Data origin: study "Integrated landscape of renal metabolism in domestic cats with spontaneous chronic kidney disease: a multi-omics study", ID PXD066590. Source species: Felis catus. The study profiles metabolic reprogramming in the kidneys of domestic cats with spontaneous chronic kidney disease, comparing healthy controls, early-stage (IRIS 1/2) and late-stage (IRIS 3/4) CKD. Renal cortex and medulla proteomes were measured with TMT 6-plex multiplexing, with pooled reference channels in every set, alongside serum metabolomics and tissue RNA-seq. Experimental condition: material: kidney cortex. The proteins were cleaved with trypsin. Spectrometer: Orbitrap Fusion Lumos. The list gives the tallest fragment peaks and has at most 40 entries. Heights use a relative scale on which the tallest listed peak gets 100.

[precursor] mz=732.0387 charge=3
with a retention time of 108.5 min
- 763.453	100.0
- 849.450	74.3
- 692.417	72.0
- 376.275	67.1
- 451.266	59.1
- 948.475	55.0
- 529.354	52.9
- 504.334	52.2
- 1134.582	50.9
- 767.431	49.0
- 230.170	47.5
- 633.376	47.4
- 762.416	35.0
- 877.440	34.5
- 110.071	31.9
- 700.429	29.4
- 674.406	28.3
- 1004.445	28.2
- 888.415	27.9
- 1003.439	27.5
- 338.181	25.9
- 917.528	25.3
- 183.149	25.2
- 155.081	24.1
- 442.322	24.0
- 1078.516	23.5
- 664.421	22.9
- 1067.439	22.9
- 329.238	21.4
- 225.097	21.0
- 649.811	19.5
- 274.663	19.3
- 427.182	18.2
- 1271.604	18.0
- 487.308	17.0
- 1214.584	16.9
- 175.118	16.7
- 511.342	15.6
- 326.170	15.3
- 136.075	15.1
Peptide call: [+229.1629]-VLSYAPGPLDTDM[+15.9949]QQSAR
ID confidence: 90%
Elemental formula: C91[13C]4H153N24[15N]O32S
Calculated monoisotopic mass: 2193.0939 Da
Error: +0.2 ppm
Share of listed intensity explained: 41%
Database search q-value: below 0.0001
Measured neutral mass: 2193.094 Da
Order taken from the database: P6-G7, P8-L9, D10-A17
Assignments:
- 763.453	100.0 b5
- 849.450	74.3 ?
- 692.417	72.0 b4
- 376.275	67.1 ?
- 451.266	59.1 ?
- 948.475	55.0 ?
- 529.354	52.9 b3
- 504.334	52.2 ?
- 1134.582	50.9 ?
- 767.431	49.0 ?
- 230.170	47.5 cleaved tag
- 633.376	47.4 ?
- 762.416	35.0 ?
- 877.440	34.5 ?
- 110.071	31.9 ?
- 700.429	29.4 ?
- 674.406	28.3 b4-H2O
- 1004.445	28.2 y9-CH4SO isotope
- 888.415	27.9 y8-CH4SO
- 1003.439	27.5 y9-CH4SO
- 338.181	25.9 ?
- 917.528	25.3 b7
- 183.149	25.2 ?
- 155.081	24.1 ?
- 442.322	24.0 b2
- 1078.516	23.5 ?
- 664.421	22.9 a4
- 1067.439	22.9 y9
- 329.238	21.4 b1
- 225.097	21.0 ?
- 649.811	19.5 ?
- 274.663	19.3 ?
- 427.182	18.2 ?
- 1271.604	18.0 ?
- 487.308	17.0 ?
- 1214.584	16.9 ?
- 175.118	16.7 y1
- 511.342	15.6 b3-H2O
- 326.170	15.3 int. PLD
- 136.075	15.1 immonium Y